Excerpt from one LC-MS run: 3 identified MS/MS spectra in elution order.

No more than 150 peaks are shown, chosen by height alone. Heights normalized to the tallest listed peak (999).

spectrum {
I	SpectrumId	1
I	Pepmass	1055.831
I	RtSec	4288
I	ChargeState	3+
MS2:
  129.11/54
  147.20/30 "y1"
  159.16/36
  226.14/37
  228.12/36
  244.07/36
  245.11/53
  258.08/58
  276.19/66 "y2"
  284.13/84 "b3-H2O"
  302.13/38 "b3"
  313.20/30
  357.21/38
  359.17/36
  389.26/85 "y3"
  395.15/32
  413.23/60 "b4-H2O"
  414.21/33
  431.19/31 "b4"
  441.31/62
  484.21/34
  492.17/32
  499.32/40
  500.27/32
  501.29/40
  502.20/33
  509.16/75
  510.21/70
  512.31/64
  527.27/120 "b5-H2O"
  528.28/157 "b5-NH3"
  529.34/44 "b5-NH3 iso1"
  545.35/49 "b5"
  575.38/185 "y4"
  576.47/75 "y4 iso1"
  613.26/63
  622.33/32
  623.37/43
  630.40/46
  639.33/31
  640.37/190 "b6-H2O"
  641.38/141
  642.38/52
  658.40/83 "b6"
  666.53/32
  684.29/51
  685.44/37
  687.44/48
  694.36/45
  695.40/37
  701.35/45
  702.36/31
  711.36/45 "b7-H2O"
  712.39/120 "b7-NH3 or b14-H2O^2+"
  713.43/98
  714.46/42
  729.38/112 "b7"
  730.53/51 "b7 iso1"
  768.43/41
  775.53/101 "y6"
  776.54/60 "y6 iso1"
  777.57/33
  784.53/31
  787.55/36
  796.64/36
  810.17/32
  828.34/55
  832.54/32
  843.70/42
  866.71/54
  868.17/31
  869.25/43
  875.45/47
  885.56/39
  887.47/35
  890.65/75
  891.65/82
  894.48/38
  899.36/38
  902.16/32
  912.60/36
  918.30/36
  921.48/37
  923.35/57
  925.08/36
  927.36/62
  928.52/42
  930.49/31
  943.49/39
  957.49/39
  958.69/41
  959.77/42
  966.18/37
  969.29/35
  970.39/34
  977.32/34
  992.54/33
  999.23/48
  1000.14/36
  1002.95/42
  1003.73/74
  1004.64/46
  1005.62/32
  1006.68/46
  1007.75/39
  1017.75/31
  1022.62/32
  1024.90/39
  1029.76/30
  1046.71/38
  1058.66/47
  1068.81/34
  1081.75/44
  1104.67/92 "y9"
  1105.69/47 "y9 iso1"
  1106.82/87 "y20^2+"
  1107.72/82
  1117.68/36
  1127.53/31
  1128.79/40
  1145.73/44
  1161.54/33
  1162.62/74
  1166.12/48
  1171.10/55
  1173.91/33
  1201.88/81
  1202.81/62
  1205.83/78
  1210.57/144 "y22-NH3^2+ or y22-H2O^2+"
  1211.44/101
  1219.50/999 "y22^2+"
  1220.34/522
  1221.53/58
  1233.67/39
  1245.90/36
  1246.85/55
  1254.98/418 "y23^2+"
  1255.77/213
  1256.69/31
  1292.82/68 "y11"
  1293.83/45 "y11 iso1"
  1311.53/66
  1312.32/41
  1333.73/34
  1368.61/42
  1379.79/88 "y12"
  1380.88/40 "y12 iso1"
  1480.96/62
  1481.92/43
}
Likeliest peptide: EGDENLAPQSQSGKDETSSTTLDSIWIEK
How sure: firm
Molecular formula: C132H209N35O55
Matched intensity: 39%
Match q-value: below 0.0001
Protein match: Replication factor C subunit 4, putative (TGME49_210960, A0A125YWJ7)
Species: Toxoplasma gondii

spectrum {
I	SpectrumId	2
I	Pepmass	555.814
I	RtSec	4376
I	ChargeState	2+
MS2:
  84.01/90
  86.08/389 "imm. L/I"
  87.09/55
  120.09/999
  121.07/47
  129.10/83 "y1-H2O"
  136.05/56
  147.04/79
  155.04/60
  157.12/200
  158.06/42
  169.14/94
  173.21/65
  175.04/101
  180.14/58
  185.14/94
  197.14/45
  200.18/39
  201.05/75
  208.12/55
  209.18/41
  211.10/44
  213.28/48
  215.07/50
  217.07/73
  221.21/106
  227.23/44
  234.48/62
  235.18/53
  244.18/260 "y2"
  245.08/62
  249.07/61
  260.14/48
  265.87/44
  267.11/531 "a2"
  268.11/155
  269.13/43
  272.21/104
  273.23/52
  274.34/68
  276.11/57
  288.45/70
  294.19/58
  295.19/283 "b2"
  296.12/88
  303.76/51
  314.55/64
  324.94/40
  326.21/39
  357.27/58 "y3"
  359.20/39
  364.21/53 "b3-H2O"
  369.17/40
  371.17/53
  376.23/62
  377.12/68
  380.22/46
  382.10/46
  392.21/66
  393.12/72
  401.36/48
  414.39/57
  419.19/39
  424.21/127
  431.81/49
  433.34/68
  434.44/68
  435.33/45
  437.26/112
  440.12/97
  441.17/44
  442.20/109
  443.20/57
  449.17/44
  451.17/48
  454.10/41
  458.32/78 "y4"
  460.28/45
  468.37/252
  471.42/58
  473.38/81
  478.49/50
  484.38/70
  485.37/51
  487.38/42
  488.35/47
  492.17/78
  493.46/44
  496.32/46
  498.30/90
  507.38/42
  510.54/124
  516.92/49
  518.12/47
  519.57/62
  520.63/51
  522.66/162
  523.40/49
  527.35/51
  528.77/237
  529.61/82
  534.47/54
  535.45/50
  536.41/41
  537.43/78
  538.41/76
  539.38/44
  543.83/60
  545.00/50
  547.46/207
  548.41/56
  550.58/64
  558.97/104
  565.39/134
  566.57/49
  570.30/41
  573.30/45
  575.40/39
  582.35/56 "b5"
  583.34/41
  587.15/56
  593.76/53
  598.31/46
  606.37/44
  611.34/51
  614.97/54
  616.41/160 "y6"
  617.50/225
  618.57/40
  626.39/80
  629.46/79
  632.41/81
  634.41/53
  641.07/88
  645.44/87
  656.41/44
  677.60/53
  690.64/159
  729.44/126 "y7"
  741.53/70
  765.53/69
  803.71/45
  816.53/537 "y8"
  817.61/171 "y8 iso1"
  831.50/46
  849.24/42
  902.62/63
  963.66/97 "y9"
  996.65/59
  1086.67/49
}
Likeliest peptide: FFSLSATLPK
How sure: firm
Molecular formula: C54H83N11O14
Matched intensity: 22%
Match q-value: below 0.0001
Protein match: Uncharacterized protein (TGME49_304640, A0A125YTH9)
Species: Toxoplasma gondii

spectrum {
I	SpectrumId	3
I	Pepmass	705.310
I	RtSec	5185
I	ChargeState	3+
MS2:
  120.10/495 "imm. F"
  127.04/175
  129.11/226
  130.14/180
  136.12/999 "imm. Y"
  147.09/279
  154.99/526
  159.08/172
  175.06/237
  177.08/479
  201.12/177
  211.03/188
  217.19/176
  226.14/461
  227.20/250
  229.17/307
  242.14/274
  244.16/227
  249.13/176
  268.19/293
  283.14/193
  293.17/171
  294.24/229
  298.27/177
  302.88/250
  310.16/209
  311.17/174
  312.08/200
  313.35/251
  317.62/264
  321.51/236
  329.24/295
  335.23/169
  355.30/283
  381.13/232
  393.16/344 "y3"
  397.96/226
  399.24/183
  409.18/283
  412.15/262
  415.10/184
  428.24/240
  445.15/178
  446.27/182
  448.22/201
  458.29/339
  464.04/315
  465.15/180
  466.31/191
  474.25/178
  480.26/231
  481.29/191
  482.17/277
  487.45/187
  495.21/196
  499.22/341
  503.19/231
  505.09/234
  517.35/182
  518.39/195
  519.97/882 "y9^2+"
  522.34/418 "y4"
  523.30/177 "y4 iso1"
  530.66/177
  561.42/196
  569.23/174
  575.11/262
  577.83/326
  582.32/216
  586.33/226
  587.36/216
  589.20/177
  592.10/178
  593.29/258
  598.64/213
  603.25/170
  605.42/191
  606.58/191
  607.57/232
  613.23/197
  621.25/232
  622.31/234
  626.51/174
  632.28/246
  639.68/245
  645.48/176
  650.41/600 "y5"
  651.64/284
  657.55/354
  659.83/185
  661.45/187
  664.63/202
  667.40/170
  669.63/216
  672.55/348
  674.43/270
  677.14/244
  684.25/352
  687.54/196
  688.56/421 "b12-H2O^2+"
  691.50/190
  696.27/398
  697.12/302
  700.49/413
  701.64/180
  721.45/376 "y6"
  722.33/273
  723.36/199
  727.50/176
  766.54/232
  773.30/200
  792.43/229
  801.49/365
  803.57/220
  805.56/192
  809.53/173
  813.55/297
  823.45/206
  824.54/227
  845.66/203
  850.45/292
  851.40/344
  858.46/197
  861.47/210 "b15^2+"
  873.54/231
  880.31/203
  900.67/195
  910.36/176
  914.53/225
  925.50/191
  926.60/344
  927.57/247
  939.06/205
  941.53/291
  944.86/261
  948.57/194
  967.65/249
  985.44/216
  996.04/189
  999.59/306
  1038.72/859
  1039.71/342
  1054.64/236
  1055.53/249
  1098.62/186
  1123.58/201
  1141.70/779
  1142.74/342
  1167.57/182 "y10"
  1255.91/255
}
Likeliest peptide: GFGFVEFYEESTAQEAM[Oxidation]R
How sure: firm
Molecular formula: C94H132N22O32S
Matched intensity: 13%
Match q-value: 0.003
Protein match: RNA recognition motif-containing protein (TGME49_270640, S8F4M6)
Species: Toxoplasma gondii

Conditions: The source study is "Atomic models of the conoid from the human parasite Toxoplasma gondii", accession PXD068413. Sample: Toxoplasma gondii. Cleaved with trypsin. What were the spectra measured on? Orbitrap Eclipse. MS2 resolution: low (0.5 m/z tolerance).